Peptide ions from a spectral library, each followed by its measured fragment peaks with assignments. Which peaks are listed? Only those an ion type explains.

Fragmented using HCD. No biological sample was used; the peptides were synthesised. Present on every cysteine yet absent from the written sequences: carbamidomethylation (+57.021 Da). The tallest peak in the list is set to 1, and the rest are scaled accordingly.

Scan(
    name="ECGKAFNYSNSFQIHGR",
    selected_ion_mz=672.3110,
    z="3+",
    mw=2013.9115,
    ms2={
    110.071: (0.367, "imm. H"),
    120.081: (0.768, "imm. F"),
    136.076: (1.000, "imm. Y"),
    175.119: (0.391, "y1"),
    185.103: (0.131, "y3^2"),
    186.124: (0.290, "internal-GK"),
    202.082: (0.124, "internal-SN"),
    232.140: (0.485, "y2"),
    251.150: (0.131, "internal-IH"),
    262.118: (0.124, "internal-FN"),
    272.067: (0.147, "b2-H2O"),
    352.171: (0.298, "y3-NH3"),
    369.199: (0.685, "y3"),
    482.284: (0.579, "y4"),
    528.224: (0.272, "b5-H2O"),
    593.316: (0.235, "y5-NH3"),
    610.342: (0.487, "y5"),
    675.299: (0.124, "b6-H2O"),
    844.442: (0.388, "y7"),
    941.455: (0.114, "y8-NH3"),
    958.481: (0.292, "y8"),
    1028.490: (0.141, "y9-NH3"),
    1045.520: (0.268, "y9")
}
)
Confidence: 99%